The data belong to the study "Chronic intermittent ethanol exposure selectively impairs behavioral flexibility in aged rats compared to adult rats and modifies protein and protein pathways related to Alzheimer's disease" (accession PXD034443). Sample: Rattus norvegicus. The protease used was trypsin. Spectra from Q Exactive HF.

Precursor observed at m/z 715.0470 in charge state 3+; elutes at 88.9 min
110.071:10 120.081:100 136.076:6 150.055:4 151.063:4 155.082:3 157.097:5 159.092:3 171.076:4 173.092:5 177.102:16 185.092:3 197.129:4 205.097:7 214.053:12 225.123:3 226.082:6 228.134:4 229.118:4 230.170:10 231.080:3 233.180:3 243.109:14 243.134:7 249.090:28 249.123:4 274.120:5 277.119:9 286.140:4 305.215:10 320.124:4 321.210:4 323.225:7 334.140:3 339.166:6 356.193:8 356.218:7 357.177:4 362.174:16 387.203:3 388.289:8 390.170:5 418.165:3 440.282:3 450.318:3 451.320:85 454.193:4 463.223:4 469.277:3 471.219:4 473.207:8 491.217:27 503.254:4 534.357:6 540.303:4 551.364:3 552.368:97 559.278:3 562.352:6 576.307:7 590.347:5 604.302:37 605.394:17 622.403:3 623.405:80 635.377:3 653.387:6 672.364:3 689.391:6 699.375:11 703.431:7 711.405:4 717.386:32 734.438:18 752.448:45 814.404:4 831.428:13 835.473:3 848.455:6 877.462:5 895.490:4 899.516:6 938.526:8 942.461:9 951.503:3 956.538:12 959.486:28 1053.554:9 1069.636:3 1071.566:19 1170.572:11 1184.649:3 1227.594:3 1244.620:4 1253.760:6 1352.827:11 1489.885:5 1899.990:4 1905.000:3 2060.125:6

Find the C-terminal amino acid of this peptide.
K, lysine.

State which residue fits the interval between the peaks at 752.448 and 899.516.
The distance between the peaks is 147.068, which fits the residue mass of phenylalanine (F), 147.068.

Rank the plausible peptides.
{"TM(ox)LELLNQLDGFEATK(tmtpro)": "99%"}

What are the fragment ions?
imm(F): 120.081
internal AT-H2O: 155.082
internal AT: 173.092
internal GF-CO: 177.102
b2-CH4SO: 185.092
internal GF: 205.097
internal LE-H2O: 225.123
internal LN: 228.134
internal LD: 229.118
b2-H2O: 231.080
internal NQ: 243.109
internal LE: 243.134
b2: 249.090
internal FE-CO: 249.123
internal FE: 277.119
internal LDG: 286.140
cleaved tag: 305.215
internal DGF: 320.124
internal GFE: 334.140
internal LNQ: 356.193
internal LEL: 356.218
internal QLD: 357.177
b3: 362.174
internal M(ox)LE: 390.170
y1: 451.320
a4: 463.223
internal LLNQ: 469.277
internal NQLD: 471.219
b4-H2O: 473.207
b4: 491.217
internal M(ox)LEL: 503.254
y2-H2O: 534.357
b5-CH4SO: 540.303
y2: 552.368
a5: 576.307
b5: 604.302
y3-H2O: 605.394
y3: 623.405
b6-CH4SO: 653.387
a6: 689.391
b6-H2O: 699.375
b6: 717.386
y4-H2O: 734.438
y4: 752.448
b7-NH3: 814.404
b7: 831.428
b8-CH4SO: 895.490
y5: 899.516
y6-H2O: 938.526
b8-NH3: 942.461
y6: 956.538
b8: 959.486
y7-H2O: 1053.554
y7: 1071.566
b10-NH3: 1170.572
y8: 1184.649
b11-NH3: 1227.594
b11: 1244.620

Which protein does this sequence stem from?
26S proteasome regulatory subunit 8 (Psmc5, P62198), residues 272 to 287.

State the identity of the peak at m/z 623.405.
m/z 623.405 is assigned as y3, that is, the last 3 residues (ATK), charge 1+.